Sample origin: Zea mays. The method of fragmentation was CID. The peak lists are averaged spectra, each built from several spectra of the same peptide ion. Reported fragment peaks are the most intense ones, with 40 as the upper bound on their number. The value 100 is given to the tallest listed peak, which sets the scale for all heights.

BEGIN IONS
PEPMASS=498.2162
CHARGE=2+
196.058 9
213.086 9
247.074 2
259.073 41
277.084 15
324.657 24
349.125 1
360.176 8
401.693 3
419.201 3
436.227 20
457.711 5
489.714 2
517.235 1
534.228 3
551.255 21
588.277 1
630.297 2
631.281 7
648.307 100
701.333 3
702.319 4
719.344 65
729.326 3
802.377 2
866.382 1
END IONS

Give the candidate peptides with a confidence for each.
EM[Oxidation]APDNFR (firm)

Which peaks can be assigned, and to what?
mz,ion
648.307,y5
719.344,y6
259.073,b2-H2O
324.657,y5++
551.255,y4
436.227,y3
277.084,b2
213.086,b2-CH4SO
360.176,y6++
631.281,y5-NH3
702.319,y6-NH3
419.201,y3-NH3
701.333,y6-H2O
534.228,y4-NH3
802.377,y7-CH4SO
630.297,y5-H2O
866.382,y7